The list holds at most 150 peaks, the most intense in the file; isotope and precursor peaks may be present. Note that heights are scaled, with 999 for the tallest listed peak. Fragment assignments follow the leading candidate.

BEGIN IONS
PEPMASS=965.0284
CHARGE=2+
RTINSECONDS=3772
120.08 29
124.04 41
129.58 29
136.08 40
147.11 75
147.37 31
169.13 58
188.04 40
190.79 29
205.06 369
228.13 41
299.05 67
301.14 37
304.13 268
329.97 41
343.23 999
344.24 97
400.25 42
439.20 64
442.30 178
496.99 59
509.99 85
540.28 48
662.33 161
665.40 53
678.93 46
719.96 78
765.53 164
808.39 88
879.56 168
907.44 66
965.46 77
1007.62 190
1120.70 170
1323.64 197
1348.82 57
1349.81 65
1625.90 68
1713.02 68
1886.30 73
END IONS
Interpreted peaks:
- y1 +K, 147.11
- y3 +PV, 343.23
- y4 +V, 442.30
- y7 +PLL, 765.53
- y8 +N, 879.56
- y9 +Q, 1007.62
- y10 +L, 1120.70
- y12 +DL, 1348.82
- y14 +YN, 1625.90
- b2 +GM[Oxidation], 205.06
- b3 +V, 304.13
- imm. Y, 136.08
- y3+i, 344.24
First choice: GM[Oxidation]VYNDLLQNPLLVPVK - 0.99
Elemental formula: C88H145N21O25S
Cleavages seen: 10 of 16
Species: Homo sapiens
Measured neutral mass: 1928.042 Da
Order not fixed by the main ion series: G1-M2, Y4-N5, D6-L7, P11-L13, P15-V16

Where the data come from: Material from Homo sapiens was analysed. Acquired with HCD fragmentation.